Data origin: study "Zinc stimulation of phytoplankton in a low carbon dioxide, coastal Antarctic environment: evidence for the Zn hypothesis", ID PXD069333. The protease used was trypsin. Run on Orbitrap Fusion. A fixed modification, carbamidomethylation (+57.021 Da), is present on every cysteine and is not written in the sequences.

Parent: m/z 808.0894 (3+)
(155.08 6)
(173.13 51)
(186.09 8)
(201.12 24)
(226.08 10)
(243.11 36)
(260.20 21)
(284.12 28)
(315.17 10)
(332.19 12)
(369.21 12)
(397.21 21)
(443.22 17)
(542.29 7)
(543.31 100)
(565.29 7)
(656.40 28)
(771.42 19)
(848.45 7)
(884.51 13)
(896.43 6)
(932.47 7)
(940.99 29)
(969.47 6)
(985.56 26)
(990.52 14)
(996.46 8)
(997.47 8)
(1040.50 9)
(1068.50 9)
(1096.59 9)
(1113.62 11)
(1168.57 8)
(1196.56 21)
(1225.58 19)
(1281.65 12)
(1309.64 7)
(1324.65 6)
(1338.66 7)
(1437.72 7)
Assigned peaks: nothing assigned
First choice: unknown
Measured neutral mass: 2421.246 Da